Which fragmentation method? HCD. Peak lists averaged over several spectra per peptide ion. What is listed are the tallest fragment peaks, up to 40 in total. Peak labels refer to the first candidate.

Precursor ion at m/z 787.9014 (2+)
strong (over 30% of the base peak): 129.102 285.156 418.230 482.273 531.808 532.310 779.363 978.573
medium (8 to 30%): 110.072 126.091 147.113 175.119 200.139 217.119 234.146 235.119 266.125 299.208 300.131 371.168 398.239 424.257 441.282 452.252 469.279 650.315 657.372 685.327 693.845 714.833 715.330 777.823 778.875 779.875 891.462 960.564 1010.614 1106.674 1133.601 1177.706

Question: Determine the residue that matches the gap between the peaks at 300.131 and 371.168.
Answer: Gap 71.037: alanine (A), residue mass 71.037.

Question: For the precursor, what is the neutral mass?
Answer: By the relation M = (m/z − 1.00728) × 2, M is 1573.788 Da.

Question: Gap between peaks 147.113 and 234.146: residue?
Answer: Observed 87.033, residue mass 87.032, matched to serine (S).

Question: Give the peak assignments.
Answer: 147.11 y1, 234.15 y2, 418.23 y4, 650.32 y6, 891.46 y9, 1133.60 y11, 300.13 b3, 371.17 b4, 129.10 y1-H2O, 217.12 y2-NH3

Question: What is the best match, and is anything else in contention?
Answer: {"NGQAANKAAVTMPSSK": "99%"}

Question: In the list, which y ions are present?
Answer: y1, y2, y4, y6, y9 and y11.

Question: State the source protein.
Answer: Small ribosomal subunit protein uS8 (rpsH, P0A7W7), residues 16 to 31.